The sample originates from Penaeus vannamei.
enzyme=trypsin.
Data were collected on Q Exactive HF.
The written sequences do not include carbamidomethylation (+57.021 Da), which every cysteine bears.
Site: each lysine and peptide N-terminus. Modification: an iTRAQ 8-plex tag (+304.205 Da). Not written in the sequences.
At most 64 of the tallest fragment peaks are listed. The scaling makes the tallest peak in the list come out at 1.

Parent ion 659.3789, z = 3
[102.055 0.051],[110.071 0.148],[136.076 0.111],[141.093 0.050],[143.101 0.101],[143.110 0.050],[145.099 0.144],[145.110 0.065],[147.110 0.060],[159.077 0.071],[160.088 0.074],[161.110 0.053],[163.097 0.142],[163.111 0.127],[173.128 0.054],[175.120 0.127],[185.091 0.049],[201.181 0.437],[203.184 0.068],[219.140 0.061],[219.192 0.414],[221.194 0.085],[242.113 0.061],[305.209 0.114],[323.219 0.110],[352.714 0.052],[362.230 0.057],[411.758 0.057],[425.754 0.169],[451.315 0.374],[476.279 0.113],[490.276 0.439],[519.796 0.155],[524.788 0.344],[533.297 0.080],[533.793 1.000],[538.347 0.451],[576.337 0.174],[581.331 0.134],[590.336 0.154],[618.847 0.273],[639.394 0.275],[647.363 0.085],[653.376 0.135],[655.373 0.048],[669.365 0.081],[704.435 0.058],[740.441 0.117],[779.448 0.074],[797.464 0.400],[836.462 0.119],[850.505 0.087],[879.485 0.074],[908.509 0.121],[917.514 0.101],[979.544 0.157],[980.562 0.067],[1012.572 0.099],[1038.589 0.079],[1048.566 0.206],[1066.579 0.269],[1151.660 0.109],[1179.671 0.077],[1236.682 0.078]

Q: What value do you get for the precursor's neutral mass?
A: Using (m/z − 1.00728) × 3, the mass is 1975.115 Da.

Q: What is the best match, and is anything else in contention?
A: RFIEESIGTTSK
ID confidence: secure, 99%

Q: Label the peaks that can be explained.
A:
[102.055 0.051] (Imm-E),[110.071 0.148] (unknown),[136.076 0.111] (unknown),[141.093 0.050] (unknown),[143.101 0.101] (unknown),[143.110 0.050] (unknown),[145.099 0.144] (unknown),[145.110 0.065] (unknown),[147.110 0.060] (unknown),[159.077 0.071] (internal GT),[160.088 0.074] (unknown),[161.110 0.053] (unknown),[163.097 0.142] (unknown),[163.111 0.127] (unknown),[173.128 0.054] (unknown),[175.120 0.127] (unknown),[185.091 0.049] (unknown),[201.181 0.437] (unknown),[203.184 0.068] (unknown),[219.140 0.061] (unknown),[219.192 0.414] (unknown),[221.194 0.085] (unknown),[242.113 0.061] (unknown),[305.209 0.114] (whole tag),[323.219 0.110] (unknown),[352.714 0.052] (unknown),[362.230 0.057] (unknown),[411.758 0.057] (unknown),[425.754 0.169] (b4 2+),[451.315 0.374] (y1),[476.279 0.113] (unknown),[490.276 0.439] (b5 2+),[519.796 0.155] (unknown),[524.788 0.344] (b6-H2O 2+),[533.297 0.080] (unknown),[533.793 1.000] (b6 2+),[538.347 0.451] (y2),[576.337 0.174] (unknown),[581.331 0.134] (b7-H2O 2+),[590.336 0.154] (b7 2+),[618.847 0.273] (b8 2+),[639.394 0.275] (y3),[647.363 0.085] (unknown),[653.376 0.135] (precursor-H2O 3+),[655.373 0.048] (unknown),[669.365 0.081] (b9 2+),[704.435 0.058] (b3-NH3),[740.441 0.117] (y4),[779.448 0.074] (y5-H2O),[797.464 0.400] (y5),[836.462 0.119] (unknown),[850.505 0.087] (b4),[879.485 0.074] (unknown),[908.509 0.121] (unknown),[917.514 0.101] (unknown),[979.544 0.157] (b5),[980.562 0.067] (y7-NH3),[1012.572 0.099] (unknown),[1038.589 0.079] (a6),[1048.566 0.206] (b6-H2O),[1066.579 0.269] (b6),[1151.660 0.109] (a7),[1179.671 0.077] (b7),[1236.682 0.078] (b8)

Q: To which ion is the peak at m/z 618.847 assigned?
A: At m/z 618.847 the ion is b8 2+, which denotes the first 8 residues (RFIEESIG), charge 2+.

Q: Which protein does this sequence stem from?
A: Major facilitator superfamily (MFS) profile domain-containing protein (C7M84_020051, A0A423SD31), residues 259 to 270.

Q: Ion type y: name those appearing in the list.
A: y1, y2, y3, y4 and y5.

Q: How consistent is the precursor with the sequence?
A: Calculated m/z: 659.3806; error: -2.6 ppm.